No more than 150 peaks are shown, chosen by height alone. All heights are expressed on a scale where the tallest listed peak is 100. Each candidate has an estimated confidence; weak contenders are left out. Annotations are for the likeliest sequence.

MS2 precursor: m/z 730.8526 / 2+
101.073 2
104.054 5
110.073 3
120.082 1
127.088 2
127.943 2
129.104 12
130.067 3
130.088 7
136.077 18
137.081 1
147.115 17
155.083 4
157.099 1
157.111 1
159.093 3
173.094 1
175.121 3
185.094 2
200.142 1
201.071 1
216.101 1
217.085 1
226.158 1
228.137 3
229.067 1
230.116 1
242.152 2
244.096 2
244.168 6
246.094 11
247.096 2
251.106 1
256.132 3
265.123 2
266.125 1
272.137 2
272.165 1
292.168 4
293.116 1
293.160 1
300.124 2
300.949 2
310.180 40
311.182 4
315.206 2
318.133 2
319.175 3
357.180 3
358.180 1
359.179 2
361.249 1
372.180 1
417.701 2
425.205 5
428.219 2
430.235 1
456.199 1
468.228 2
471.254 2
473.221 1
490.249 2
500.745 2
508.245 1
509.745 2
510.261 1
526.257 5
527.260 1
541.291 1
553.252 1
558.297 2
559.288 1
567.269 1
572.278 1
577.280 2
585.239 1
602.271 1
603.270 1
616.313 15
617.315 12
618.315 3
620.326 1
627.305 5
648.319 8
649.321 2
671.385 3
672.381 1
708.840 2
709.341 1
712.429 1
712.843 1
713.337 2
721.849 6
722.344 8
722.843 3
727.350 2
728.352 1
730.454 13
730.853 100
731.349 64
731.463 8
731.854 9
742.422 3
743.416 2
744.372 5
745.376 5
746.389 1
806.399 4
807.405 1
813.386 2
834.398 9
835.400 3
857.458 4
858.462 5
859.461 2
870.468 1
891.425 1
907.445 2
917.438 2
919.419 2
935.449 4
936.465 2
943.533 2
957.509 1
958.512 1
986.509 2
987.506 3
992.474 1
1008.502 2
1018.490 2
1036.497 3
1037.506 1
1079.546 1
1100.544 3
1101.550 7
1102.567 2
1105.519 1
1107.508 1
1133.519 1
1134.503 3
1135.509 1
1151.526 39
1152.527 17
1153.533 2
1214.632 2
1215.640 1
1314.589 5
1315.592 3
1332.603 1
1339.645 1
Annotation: 147.115 is y1, 310.180 is y2, 425.205 is y3, 526.257 is y4, 627.305 is y5, 813.386 is y6, 272.137 is b2, 490.249 is b4, 577.280 is b5, 648.319 is b6, 834.398 is b7, 417.701 is b7²⁺, 935.449 is b8, 468.228 is b8²⁺, 1036.497 is b9, 1151.526 is b10, 1314.589 is b11, 129.104 is y1-H2O, 130.088 is y1-NH3, 292.168 is y2-H2O, 508.245 is y4-H2O, 473.221 is b4-NH3, 917.438 is b8-H2O, 1018.490 is b9-H2O, 509.745 is b9-H2O²⁺, 1133.519 is b10-H2O, 1134.503 is b10-NH3, 620.326 is a6, 806.399 is a7, 1008.502 is a9, 721.849 is p-H2O²⁺, 722.344 is p-NH3²⁺, 730.853 is p²⁺, 217.085 is int(TD), 230.116 is int(ASA), 300.124 is int(TTD-H2O), 318.133 is int(TTD), 120.082 is imm. F, 136.077 is imm. Y, 159.093 is imm. W, 137.081 is imm. Y M+1, 311.182 is y2 M+1, 527.260 is y4 M+1, 649.321 is b6 M+1, 722.843 is p-NH3²⁺ M+1, 731.349 is p²⁺ M+1, 731.854 is p²⁺ M+2, 807.405 is a7 M+1, 835.400 is b7 M+1, 1037.506 is b9 M+1, 1135.509 is b10-NH3 M+1, 1152.527 is b10 M+1, 1153.533 is b10 M+2, 1315.592 is b11 M+1
Ranking:
#1 RDFASAWTTDYK 99%
Mods: none | Formula: C66H93N17O21 | Theoretical neutral mass: 1459.6732 Da | Bonds covered: 9 of 11 | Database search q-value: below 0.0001 | Measured neutral mass: 1459.691 Da | Stretches of unproven order: R1-D2, F3-A4
Looks chimeric with: MNLNELQPAEGSR, charge 2, m/z 729.86; its peaks: 175.121 is y1, 246.094 is b2, 319.175 is y3, 359.179 is b3, 602.271 is b5, 616.313 is y6, 744.372 is y7, 857.458 is y8, 986.509 is y9, 1100.544 is y10

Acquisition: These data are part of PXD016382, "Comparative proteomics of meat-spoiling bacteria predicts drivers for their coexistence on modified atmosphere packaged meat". Sample conditions: material: bacterial cells; medium: meat simulation medium; time: exponential growth phase. Peptides were produced with trypsin as the protease. Acquired on Q Exactive HF-X with HCD.